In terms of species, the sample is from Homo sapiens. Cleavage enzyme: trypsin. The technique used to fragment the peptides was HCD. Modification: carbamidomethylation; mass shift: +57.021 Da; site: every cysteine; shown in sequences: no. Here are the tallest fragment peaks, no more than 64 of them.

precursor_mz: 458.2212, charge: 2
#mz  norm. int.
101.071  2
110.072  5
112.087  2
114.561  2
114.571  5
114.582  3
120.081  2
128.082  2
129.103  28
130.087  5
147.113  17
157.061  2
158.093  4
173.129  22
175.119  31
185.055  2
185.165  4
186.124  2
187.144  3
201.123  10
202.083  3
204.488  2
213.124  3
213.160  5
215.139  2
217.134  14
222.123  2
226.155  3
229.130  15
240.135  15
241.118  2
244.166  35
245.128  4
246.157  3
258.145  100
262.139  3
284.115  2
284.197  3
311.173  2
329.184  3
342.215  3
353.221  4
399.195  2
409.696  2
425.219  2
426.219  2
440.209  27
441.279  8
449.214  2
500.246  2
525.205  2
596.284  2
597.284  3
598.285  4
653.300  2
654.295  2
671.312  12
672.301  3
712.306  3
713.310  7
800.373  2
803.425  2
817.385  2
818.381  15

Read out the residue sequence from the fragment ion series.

The precursor at m/z 458.2212 with charge 2+ has a neutral mass of 914.428 Da.

Here is the y series, read from the C-terminus and starting from water plus a proton (19.018):
y1 147.113: +128.095 = K
y2 262.139: +115.026 = perhaps D
y3 399.195: +137.056 = H
y4 500.246: +101.051 = T
y6 671.312: +171.066 = a gap that could be G + N
y7 818.381: +147.069 = F
Taking the last y ion from MH+ leaves 97.05 = P

b ladder from the N-terminus, baseline proton = 1.007:
b2 245.128: +244.121 = a gap that could be F + P, or L/I + M
b(n) 654.295: +409.167 = a gap of unknown composition
MH+ less water exceeds the last b ion by 243.13, corresponding to a gap that could be D + K, or R + S

Together the steps give PF<gap 171.066>TH<gap 115.026>K, with each open stretch written as its mass.

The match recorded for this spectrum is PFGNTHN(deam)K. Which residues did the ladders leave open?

171.066 Da is GN, whose residues add up to 171.064.
115.026 Da is N(deam), whose residues add up to 115.027.
Whole peptide: calculated 914.425 Da, measured 914.428.

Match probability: 99%
Ions assigned:
147.113 y1
262.139 y2
399.195 y3
500.246 y4
671.312 y6
818.381 y7
409.696 y7++
245.128 b2
654.295 b6
129.103 y1-H2O
130.087 y1-NH3
596.284 y5-H2O
653.300 y6-H2O
800.373 y7-H2O
217.134 a2
449.214 precursor-H2O++
110.072 H immonium
120.081 F immonium